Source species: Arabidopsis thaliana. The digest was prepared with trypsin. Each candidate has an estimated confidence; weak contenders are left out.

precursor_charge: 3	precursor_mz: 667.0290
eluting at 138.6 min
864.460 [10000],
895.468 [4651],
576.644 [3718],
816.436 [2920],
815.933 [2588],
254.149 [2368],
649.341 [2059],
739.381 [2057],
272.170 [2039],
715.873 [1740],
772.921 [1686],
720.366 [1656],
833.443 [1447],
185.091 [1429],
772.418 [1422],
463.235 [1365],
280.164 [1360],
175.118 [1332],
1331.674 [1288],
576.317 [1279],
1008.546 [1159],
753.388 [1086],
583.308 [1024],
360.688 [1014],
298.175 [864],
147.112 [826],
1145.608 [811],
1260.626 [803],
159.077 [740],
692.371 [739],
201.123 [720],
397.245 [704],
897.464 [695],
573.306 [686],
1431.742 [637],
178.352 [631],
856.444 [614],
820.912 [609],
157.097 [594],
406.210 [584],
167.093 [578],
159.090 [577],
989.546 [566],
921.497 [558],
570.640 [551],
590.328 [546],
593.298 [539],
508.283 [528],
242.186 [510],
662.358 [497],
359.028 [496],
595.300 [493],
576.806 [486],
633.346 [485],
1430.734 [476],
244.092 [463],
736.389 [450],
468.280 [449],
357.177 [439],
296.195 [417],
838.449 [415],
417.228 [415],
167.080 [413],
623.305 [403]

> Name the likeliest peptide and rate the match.
1. GTIPSIVADHIGVYLGC(cam)VK, 99%

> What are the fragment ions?
147.112 = y1, 157.097 = int. GV, 159.077 = b2, 167.080 = int. PS-H2O, 185.091 = int. PS, 201.123 = int. SI, 254.149 = b3-H2O, 280.164 = int. IPS-H2O, 298.175 = int. IPS, 397.245 = int. PSIV, 406.210 = y3, 463.235 = y4, 468.280 = int. PSIVA, 573.306 = y10++, 576.317 = y5, 576.644 = y16+++, 583.308 = int. PSIVAD, 715.873 = y13++, 739.381 = y6, 772.418 = y14++, 772.921 = y14++ iso1, 815.933 = y15++, 816.436 = y15++ iso1, 838.449 = y7, 864.460 = y16++, 895.468 = y8, 1008.546 = y9, 1145.608 = y10, 1260.626 = y11, 1331.674 = y12, 1430.734 = y13, 1431.742 = y13 iso1